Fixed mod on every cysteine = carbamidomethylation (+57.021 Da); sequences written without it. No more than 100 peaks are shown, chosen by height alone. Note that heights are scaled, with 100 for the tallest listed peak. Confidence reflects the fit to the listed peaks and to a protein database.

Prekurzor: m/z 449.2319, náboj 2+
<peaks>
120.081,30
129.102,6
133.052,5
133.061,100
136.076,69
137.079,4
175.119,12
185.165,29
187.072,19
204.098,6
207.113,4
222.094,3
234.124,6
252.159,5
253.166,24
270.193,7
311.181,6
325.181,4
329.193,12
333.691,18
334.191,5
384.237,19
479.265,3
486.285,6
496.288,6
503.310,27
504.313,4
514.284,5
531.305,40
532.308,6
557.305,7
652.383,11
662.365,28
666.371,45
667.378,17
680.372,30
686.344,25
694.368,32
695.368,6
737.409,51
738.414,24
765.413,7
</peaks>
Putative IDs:
1) IRNFYAN (prob. 98%)
Calculated mass: 896.4505 Da; Explained intensity: 59%; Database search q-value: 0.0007; Neutral mass: 896.449 Da; Residues whose order the peaks leave open: I1-R2
Identified fragments: 120.081: Imm-F, 133.061: y1, 136.076: Imm-Y, 137.079: Imm-Y 13C, 187.072: y2-NH3, 204.098: y2, 253.166: b2-NH3, 270.193: b2, 384.237: b3, 503.310: a4, 504.313: a4 13C, 531.305: b4, 532.308: b4 13C, 666.371: a5, 667.378: a5 13C, 694.368: b5, 695.368: b5 13C

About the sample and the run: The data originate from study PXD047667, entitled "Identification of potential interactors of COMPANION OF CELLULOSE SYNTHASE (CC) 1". The biological material was derived from Arabidopsis thaliana. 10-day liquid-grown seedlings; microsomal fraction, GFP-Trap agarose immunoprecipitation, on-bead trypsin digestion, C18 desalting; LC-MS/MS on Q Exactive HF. The sample: material: seedlings; time: 10 days growth; medium: liquid half-strength Murashige and Skoog with 1% sucrose; extract: microsomal fraction, anti-GFP immunoprecipitation. The proteins were cleaved with trypsin. Acquisition details: instrument Q Exactive HF, fragmentation HCD.